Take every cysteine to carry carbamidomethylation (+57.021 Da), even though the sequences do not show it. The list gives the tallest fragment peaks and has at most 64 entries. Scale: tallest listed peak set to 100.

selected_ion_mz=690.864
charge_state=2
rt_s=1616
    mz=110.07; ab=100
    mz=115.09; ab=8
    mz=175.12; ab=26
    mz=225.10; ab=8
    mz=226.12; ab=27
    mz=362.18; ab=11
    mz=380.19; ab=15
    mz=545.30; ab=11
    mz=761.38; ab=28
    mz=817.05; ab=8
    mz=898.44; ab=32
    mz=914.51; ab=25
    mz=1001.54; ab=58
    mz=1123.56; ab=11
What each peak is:
175.12 → y1 +R
914.51 → y8
1001.54 → y9 +S
380.19 → b3 +ELH
362.18 → b3-H2O
225.10 → int HS
110.07 → imm. H
ID: ELHSDVQNAVLR
P(correct): 0.90
Modified residues: none; Bonds covered: 3 of 11; Measured neutral mass: 1379.713 Da

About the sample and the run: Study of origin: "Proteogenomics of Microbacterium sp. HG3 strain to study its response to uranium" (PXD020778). Derived from Microbacterium sp. Recorded for this sample: strain: HG3. Digestion enzyme: trypsin. The instrument used was Q Exactive HF.